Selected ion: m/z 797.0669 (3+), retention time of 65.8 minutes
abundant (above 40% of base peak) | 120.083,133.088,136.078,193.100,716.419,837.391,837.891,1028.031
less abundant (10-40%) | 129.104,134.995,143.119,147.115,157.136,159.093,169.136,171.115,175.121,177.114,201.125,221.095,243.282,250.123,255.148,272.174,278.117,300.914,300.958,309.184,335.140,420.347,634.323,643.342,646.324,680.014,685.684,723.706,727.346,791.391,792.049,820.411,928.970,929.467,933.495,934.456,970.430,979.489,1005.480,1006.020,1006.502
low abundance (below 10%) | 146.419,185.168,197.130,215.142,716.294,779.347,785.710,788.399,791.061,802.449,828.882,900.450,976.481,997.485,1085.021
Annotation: 136.078 is imm(Y), 175.121 is y1, 193.100 is a2, 221.095 is b2, 255.148 is y2-NH3, 272.174 is y2, 335.140 is b3, 685.684 is y19+++, 716.419 is y6, 791.061 is parent-H2O+++, 791.391 is parent-NH3+++, 900.450 is y16++, 928.970 is y17++, 929.467 is y17++ isotope, 979.489 is y18++, 1028.031 is y19++, 1085.021 is y20++
Best hit: GYNPTGQIVGYLLSGDPAYIPR with a calcium ion in place of two protons (+37.947 Da); the site is not settled
Certainty: low
Alternative assignments: -

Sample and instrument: Experimental condition: material: bacterial cells; medium: meat simulation medium; time: exponential growth phase. Enzymatic digestion was performed using trypsin. Instrument used: Q Exactive HF-X. Fragmentation used: HCD.